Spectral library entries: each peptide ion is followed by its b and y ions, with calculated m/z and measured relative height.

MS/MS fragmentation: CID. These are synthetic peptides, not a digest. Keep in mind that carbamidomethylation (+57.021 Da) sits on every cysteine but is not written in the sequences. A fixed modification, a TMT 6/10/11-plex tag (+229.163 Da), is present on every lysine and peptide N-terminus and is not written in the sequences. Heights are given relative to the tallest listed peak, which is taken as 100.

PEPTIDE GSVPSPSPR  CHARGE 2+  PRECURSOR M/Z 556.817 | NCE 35
175.119 10 y1
272.172 15 y2
287.192 11 b1
320.674 2 y6^2
359.204 3 y3
370.208 2 y7^2
374.224 42 b2
413.725 2 y8^2
456.257 20 y4
473.292 92 b3
543.289 9 y5
570.345 5 b4
640.341 100 y6
657.377 62 b5
739.410 16 y7
754.430 4 b6
826.442 13 y8
841.462 59 b7
938.514 9 b8

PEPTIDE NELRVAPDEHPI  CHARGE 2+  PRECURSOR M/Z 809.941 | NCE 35
229.155 2 y2
344.213 1 b1
366.214 1 y3
473.256 4 b2
495.256 9 y4
562.817 30 b8^2
586.340 1 b3
627.338 22 b9^2
638.338 2 y11^2
695.867 100 b10^2
707.336 5 y6
742.441 2 b4
744.394 11 b11^2
778.373 6 y7
841.509 2 b5
877.441 1 y8
912.546 10 b6
1124.626 37 b8
1146.627 5 y10
1253.669 11 b9
1390.728 15 b10

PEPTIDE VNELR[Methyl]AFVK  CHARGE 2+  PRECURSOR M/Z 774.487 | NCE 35
329.239 29 b1
376.276 74 y1
428.266 3 b5^2
432.287 3 y5^2
443.282 27 b2
463.785 4 b6^2
475.344 28 y2
488.829 100 y6^2
537.319 17 b7^2
553.350 7 y7^2
572.324 80 b3
586.853 14 b8^2
610.372 10 y8^2
622.413 38 y3
685.408 27 b4
693.450 79 y4
855.525 20 b5
863.566 8 y5
926.562 7 b6
976.651 56 y6
1073.630 16 b7
1105.693 6 y7
1172.699 53 b8
1219.736 31 y8

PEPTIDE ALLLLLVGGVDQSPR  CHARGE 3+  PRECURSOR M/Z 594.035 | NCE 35
175.119 3 y1
244.135 4 y4^2
272.172 31 y2
301.207 3 b1
351.182 10 y6^2
359.204 36 y3
379.693 5 y7^2
408.204 6 y8^2
414.291 4 b2
457.738 23 y9^2
487.262 21 y4
514.280 9 y10^2
570.822 14 y11^2
602.289 30 y5
640.460 12 b4
683.906 4 y13^2
701.358 17 y6
740.448 5 y14^2
753.544 29 b5
758.379 60 y7
815.401 100 y8
866.628 40 b6
914.469 13 y9
965.696 17 b7
1079.739 4 b9